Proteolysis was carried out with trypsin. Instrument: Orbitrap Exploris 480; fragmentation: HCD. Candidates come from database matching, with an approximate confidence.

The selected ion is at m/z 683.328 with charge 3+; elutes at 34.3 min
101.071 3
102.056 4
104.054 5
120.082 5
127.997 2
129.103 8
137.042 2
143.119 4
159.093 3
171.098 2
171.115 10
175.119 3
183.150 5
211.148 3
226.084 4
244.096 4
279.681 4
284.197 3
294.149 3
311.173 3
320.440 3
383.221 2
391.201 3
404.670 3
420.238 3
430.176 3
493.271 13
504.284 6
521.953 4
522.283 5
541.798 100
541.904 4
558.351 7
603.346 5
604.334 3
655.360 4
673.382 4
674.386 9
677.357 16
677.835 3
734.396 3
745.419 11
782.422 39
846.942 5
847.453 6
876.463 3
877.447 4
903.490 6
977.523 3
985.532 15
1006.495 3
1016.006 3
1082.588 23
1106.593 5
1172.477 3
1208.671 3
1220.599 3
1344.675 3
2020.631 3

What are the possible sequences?
NEWANNVGGETMAAVIESR
Estimated confidence: firm

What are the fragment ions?
102.056 is imm(E), 104.054 is imm(M), 159.093 is imm(W), 175.119 is y1, 226.084 is b2-H2O, 244.096 is b2, 391.201 is y3, 430.176 is b3, 504.284 is y4, 603.346 is y5, 674.386 is y6, 745.419 is y7, 876.463 is y8, 977.523 is y9, 1172.477 is b11, 1220.599 is y12